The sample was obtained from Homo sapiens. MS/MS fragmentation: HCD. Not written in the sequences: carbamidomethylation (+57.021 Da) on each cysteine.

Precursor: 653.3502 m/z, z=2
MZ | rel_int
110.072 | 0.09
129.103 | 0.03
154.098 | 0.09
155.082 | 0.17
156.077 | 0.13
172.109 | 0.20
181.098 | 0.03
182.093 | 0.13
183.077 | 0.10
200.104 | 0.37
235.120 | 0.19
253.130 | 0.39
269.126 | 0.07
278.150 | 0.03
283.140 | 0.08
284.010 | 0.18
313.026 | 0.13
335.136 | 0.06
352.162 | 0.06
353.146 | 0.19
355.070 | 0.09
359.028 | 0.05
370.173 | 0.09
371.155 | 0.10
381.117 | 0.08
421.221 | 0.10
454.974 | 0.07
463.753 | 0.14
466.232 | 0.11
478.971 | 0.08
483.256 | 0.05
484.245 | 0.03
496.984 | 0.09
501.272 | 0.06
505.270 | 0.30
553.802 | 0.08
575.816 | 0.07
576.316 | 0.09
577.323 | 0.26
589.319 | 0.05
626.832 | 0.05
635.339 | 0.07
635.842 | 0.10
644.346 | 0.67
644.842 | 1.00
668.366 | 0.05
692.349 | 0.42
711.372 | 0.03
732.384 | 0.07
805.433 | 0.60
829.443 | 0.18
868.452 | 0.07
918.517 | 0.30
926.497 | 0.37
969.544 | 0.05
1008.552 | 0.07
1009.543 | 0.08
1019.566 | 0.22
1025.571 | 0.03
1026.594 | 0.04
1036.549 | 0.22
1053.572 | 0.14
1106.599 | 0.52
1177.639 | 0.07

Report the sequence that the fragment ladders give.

A neutral mass of 1304.686 Da follows from the precursor at m/z 653.3502 with charge 2+.

Take water plus a proton (19.018) as the start and read the y series from the C-terminus:
y1 156.077: +137.059 = H
y2 253.130: +97.053 = P
y4 421.221: +168.091 = perhaps A + P (order unknown)
y5 577.323: +156.102 = R
y6 692.349: +115.026 = D
y7 805.433: +113.084 = L/I
y8 918.517: +113.084 = L/I
y9 1019.566: +101.049 = T
y10 1106.599: +87.033 = S
y11 1177.639: +71.040 = A
Final y -> MH+: 128.05 = Q

b series, read from the N-terminus, starting from a proton (1.007):
b2 200.104: +199.097 = perhaps A + Q (order unknown)
b ion 501.272: +301.168 = a stretch that the mass alone does not identify
b ion 1053.572: +552.300 = a stretch that the mass alone does not identify
How far from the last b ion to MH+ minus water? 234.11 = perhaps A + Y, or F + S, or H + P (order unknown)

These steps get as far as QASTLLDR[168.091]PH, leaving the gaps open. L stands for leucine or isoleucine, which have the same mass.

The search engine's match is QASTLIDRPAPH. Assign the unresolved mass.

168.091 = PA (calculated 168.090)
Whole peptide: calculated 1304.684 Da, measured 1304.686.

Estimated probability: 99%
Fragment annotation: 644.84: precursor-NH3²⁺, 644.35: precursor-H2O²⁺, 805.43: y7, 1106.60: y10, 692.35: y6, 253.13: y2, 200.10: b2, 918.52: y8, 577.32: y5, 1036.55: b10-NH3, 1019.57: y9, 172.11: a2, 235.12: y2-H2O, 1053.57: b10, 156.08: y1, 182.09: b2-H2O, 183.08: b2-NH3, 421.22: y4, 371.16: b4-NH3, 576.32: b11²⁺ isotope, 110.07: imm. H, 370.17: b4-H2O, 553.80: y10²⁺, 575.82: b11²⁺, 269.13: b3-H2O, 1177.64: y11, 868.45: b8-NH3, 501.27: b5, 483.26: b5-H2O, 589.32: y11²⁺, 711.37: b7-H2O, 1025.57: a10, 484.25: b5-NH3